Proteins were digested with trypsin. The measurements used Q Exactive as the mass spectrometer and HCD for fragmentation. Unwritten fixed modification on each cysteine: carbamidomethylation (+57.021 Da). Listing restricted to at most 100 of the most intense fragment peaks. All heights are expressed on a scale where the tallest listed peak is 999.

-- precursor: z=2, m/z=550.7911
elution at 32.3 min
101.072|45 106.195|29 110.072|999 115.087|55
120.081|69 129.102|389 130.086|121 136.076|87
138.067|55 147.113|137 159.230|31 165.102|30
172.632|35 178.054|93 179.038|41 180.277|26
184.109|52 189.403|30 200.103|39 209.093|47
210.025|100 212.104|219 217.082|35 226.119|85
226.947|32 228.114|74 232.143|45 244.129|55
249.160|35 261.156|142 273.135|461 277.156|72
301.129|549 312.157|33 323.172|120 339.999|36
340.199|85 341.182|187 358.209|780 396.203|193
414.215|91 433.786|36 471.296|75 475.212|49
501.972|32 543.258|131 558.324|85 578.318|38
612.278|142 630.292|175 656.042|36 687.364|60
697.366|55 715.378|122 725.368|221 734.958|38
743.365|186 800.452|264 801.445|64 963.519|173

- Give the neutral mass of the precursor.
  1099.568 Da, i.e. (m/z − 1.00728) × 2.

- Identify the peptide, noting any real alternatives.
  HYLESLPNK
Posterior probability: 99%

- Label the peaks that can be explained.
  Imm-H 110.072, y1-H2O 129.102, y1-NH3 130.086, Imm-Y 136.076, y1 147.113, int PN-CO 184.109, int PN 212.104, int ES 217.082, y2-NH3 244.129, int YL-CO 249.160, y2 261.156, a2 273.135, int YL 277.156, b2 301.129, y3-H2O 340.199, y3-NH3 341.182, y3 358.209, b3-H2O 396.203, b3 414.215, y4 471.296, b4 543.258, y5 558.324, b5-H2O 612.278, b5 630.292, y6 687.364, a6 715.378, b6-H2O 725.368, b6 743.365, y7 800.452, y8 963.519

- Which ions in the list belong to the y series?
  y1, y2, y3, y4, y5, y6, y7 and y8.